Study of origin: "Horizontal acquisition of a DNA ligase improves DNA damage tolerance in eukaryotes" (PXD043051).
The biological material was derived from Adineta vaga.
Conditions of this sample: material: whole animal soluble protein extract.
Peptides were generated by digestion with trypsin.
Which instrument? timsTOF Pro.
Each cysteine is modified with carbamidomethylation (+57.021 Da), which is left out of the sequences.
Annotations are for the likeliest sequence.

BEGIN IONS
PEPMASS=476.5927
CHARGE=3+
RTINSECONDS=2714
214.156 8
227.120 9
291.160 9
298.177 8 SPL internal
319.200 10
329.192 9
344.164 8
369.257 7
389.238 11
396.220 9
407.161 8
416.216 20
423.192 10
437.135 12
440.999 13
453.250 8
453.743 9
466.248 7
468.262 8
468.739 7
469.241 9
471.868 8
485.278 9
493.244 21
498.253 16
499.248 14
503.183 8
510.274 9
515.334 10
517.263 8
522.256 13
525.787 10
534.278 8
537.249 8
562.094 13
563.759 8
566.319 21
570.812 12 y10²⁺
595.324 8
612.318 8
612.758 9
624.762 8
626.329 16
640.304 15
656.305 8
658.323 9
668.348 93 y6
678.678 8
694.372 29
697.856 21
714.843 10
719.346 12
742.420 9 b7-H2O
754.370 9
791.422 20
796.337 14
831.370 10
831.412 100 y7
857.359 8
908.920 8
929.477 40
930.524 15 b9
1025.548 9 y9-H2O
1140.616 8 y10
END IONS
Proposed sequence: LSSPLVYGLGEHR (90%)
Modifications: none
Formula: C64H102N18O19
Calculated monoisotopic mass: 1426.7569 Da
Backbone bonds with an ion: 4 of 12
Order taken from the database: L1-S3, P4-V6, G8-L9, G10-R13